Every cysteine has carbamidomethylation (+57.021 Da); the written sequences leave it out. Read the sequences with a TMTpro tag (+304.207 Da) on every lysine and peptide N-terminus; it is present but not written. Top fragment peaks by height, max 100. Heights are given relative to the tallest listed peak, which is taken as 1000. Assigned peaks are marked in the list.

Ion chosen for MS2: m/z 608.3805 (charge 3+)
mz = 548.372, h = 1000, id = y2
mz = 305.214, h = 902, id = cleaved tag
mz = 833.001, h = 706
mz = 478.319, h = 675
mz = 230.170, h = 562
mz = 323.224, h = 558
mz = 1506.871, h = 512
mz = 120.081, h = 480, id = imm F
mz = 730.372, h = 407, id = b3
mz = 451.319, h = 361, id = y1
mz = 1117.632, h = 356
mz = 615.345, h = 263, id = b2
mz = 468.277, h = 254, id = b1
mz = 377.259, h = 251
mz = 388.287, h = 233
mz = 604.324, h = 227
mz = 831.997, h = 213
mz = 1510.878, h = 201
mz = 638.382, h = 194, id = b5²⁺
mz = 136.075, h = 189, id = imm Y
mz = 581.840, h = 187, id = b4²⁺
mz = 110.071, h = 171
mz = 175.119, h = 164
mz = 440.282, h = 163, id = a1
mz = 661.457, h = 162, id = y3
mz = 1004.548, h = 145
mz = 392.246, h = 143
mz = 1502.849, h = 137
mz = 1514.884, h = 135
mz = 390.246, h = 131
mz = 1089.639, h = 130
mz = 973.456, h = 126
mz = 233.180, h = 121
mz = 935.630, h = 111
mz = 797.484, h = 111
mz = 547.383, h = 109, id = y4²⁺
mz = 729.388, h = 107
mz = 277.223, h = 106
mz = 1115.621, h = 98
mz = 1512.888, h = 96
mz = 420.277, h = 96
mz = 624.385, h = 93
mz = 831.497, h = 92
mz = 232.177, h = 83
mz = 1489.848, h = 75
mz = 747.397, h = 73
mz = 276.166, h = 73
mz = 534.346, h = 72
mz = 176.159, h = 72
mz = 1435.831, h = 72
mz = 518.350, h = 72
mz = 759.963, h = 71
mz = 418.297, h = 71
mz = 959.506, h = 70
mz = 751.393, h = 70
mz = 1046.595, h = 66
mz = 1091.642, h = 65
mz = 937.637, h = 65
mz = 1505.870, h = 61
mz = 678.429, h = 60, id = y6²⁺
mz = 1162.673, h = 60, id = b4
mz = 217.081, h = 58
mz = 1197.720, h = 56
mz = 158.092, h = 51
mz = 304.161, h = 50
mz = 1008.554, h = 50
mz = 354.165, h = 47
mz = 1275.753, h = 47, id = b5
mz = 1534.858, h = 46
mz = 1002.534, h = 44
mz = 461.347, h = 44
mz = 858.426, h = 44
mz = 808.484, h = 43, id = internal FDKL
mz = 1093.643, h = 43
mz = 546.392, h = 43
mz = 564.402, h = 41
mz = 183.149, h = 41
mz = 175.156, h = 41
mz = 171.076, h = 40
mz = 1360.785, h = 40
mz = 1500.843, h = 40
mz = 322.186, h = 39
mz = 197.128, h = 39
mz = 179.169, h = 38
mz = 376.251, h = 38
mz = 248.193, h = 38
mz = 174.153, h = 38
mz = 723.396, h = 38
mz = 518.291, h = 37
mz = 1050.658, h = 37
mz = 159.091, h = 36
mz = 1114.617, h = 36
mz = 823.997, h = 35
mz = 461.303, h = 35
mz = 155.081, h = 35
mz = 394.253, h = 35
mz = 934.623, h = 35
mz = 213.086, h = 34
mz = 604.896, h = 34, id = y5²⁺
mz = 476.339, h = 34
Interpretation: YFDKLPK [99%]
Chemical formula: C69[13C]21H142N12[15N]6O20
Monoisotopic mass: 1822.1174 Da
Backbone bonds with an ion: 6 of 6
From protein: Osteomodulin (OMD, Q99983)
Residues whose order the peaks leave open: none

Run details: Origin (species): Homo sapiens. Enzymatic digestion was performed using trypsin. The peptide ions were fragmented by HCD; the mass spectrometer was Orbitrap Exploris 480.